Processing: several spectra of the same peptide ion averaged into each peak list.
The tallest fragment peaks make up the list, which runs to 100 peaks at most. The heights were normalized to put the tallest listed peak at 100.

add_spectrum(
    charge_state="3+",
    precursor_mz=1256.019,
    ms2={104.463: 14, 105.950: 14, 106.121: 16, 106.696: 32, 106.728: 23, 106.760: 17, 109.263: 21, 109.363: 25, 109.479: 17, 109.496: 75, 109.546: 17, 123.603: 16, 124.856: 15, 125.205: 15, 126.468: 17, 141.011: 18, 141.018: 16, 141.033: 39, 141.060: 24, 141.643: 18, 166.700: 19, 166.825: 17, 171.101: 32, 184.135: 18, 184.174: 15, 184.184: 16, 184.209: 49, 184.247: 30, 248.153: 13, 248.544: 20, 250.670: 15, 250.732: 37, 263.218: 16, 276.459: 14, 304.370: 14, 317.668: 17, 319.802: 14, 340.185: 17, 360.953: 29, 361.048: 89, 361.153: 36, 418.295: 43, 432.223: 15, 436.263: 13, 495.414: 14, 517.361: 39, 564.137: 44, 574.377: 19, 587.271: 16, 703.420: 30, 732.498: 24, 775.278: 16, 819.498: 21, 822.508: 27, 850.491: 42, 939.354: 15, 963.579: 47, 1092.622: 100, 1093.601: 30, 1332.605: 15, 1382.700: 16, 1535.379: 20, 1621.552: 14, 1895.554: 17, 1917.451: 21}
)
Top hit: [+304.2054]-LVGEFLEPTC[+57.0215]VNPTFIINQPEIMSPLAK[+304.2054]
Match confidence: 0.90
PTMs: an iTRAQ 8-plex tag on the N-terminus, carbamidomethylation on C10 and an iTRAQ 8-plex tag on K28; Chemical formula: C158[13C]14H277N39[15N]2O48S2; Monoisotopic mass: 3765.0347 Da; Bond coverage: 9 of 27; Taxon: Arabidopsis thaliana
Ion assignments: 340.19 (int. LEP), 361.15 (int. TC[+57.0215]V), 418.30 (b1), 517.36 (b2), 574.38 (b3), 703.42 (b4), 732.50 (y4), 819.50 (y5), 850.49 (b5), 963.58 (b6), 1092.62 (b7)

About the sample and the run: The sample was obtained from Arabidopsis thaliana. Method used for fragmentation: HCD.